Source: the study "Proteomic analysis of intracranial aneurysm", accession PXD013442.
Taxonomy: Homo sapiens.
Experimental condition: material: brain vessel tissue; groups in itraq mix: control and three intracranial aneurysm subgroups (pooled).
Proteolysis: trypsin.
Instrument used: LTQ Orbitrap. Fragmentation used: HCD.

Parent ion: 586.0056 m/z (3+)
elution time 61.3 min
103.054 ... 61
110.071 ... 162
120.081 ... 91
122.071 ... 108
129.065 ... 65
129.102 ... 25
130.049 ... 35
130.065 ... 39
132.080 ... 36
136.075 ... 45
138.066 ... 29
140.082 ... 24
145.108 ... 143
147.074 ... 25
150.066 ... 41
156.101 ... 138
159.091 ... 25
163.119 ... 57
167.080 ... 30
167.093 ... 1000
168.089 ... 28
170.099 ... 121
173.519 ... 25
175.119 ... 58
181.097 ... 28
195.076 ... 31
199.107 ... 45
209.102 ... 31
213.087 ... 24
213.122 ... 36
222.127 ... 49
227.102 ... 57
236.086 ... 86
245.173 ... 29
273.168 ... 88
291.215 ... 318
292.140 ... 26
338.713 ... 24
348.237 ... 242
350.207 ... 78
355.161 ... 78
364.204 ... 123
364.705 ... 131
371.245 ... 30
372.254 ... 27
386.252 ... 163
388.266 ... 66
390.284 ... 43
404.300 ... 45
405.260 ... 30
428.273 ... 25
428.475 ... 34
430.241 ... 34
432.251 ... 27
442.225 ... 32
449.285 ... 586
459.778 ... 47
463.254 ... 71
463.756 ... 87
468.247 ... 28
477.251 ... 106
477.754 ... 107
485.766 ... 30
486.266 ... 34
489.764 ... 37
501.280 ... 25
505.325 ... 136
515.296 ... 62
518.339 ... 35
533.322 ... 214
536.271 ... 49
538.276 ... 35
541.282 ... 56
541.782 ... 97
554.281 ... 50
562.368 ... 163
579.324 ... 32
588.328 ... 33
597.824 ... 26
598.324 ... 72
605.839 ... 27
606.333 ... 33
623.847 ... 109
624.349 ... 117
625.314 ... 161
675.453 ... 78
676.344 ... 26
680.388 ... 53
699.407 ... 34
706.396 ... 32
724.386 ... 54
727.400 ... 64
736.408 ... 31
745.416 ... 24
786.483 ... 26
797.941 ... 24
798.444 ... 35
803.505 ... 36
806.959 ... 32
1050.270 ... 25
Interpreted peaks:
- 110.071: immonium H
- 120.081: immonium F
- 145.108: cleaved tag
- 245.173: a1+
- 273.168: b1+
- 291.215: y1+
- 348.237: y2+
- 355.161: internal PEQ
- 364.204: b4++
- 386.252: b2+
- 449.285: y3+
- 468.247: b6-H2O++
- 477.251: b6++
- 477.754: b6++ 13C
- 505.325: a3+
- 533.322: b3+
- 541.282: b7++
- 562.368: y4+
- 597.824: b8++
- 675.453: y5+
- 699.407: a4+
- 727.400: b4+
- 786.483: y6-NH3+
- 803.505: y6+
Likeliest peptide: (itraq4)-QLFH(cam)PEQLITGK(itraq4)
Assignment confidence: 0.85
Runners-up: (itraq4)-QIFH(cam)PEQLITGK(itraq4) (0.05)
Leucine and isoleucine cannot be told apart here.
Chemical formula: C75[13C]6H130N20[15N]2O21
Precursor error: +1.5 ppm
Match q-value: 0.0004